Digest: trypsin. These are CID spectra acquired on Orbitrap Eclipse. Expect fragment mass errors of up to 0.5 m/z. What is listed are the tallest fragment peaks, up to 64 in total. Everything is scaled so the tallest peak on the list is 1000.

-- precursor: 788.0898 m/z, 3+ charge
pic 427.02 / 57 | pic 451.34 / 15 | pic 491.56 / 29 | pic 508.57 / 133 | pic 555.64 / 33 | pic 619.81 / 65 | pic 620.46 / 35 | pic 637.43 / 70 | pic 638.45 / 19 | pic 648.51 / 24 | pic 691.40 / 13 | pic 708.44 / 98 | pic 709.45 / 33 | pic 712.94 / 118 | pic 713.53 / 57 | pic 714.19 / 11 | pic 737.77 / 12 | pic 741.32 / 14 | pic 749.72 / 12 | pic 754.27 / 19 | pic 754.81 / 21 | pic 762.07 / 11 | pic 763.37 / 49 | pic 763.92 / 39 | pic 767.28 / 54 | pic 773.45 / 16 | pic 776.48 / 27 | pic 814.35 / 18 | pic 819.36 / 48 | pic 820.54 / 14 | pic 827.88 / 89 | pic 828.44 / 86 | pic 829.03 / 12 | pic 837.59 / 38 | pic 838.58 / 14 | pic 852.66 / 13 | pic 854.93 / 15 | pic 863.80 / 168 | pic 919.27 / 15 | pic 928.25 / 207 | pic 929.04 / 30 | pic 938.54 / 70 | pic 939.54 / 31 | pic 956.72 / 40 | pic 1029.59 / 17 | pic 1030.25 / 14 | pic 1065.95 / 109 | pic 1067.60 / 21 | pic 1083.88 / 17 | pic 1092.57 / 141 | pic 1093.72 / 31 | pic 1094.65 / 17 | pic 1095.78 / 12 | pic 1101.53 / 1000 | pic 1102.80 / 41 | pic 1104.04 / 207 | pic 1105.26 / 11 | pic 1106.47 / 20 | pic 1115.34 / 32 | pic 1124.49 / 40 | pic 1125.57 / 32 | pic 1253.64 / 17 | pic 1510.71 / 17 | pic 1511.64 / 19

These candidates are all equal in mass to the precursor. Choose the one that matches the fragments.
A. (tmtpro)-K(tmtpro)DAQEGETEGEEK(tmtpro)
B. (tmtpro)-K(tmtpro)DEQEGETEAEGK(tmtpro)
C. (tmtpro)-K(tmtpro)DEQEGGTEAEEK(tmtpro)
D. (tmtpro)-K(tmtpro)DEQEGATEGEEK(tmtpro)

(tmtpro)-K(tmtpro)DEQEGETEAEGK(tmtpro), option B. The number of matched b and y ions is 10 for A, 24 for B, 16 for C and 16 for D.

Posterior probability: 99%
Identified fragments: 508.57 y2; 637.43 y3; 708.44 y4; 837.59 y5; 938.54 y6; 1067.60 y7; 1124.49 y8; 427.02 b2 2+; 555.64 b4 2+; 619.81 b5 2+; 648.51 b6 2+; 712.94 b7 2+; 763.37 b8 2+; 827.88 b9 2+; 863.80 b10 2+; 928.25 b11 2+; 956.72 b12 2+; 1092.57 b4-NH3; 638.45 y3 isotope; 709.45 y4 isotope; 838.58 y5 isotope; 939.54 y6 isotope; 1093.72 b4-NH3 isotope; 1125.57 y8 isotope